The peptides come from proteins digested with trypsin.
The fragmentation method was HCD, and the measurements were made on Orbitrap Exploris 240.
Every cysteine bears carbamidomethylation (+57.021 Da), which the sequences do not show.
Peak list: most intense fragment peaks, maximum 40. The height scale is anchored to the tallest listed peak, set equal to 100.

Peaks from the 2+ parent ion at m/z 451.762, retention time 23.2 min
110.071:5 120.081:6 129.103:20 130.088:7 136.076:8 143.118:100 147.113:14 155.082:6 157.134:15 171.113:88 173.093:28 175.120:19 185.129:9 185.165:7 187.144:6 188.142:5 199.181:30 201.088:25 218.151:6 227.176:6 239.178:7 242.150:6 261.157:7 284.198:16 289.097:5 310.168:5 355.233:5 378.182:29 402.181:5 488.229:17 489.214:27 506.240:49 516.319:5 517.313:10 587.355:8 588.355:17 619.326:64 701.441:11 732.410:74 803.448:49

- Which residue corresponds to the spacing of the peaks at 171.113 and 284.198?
  Observed 113.085, residue mass 113.084, matched to leucine or isoleucine (L/I).

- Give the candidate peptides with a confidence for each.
  VALIQCAK (99%)

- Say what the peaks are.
  143.118: a2+ | 171.113: b2+ | 732.410: y6+ | 619.326: y5+ | 803.448: y7+ | 506.240: y4+ | 199.181: internal LI-CO | 378.182: y3+ | 489.214: y4-NH3+ | 129.103: y1-H2O+ | 488.229: y4-H2O+ | 284.198: b3+ | 157.134: internal AL-CO | 147.113: y1+ | 185.129: internal AL | 130.088: y1-NH3+ | 227.176: internal LI | 242.150: internal IQ | 218.151: y2+ | 289.097: internal QC | 355.233: internal LIQ | 310.168: y5++ | 402.181: internal IQC

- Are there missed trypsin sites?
  None were missed.

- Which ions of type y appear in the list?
  y1, y2, y3, y4, y5, y6 and y7.

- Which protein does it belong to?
  Protein HIGH CHLOROPHYLL FLUORESCENCE PHENOTYPE 244, chloroplastic (HCF244, O65502), residues 169 to 176; the same sequence is also encoded elsewhere (other genes: 1).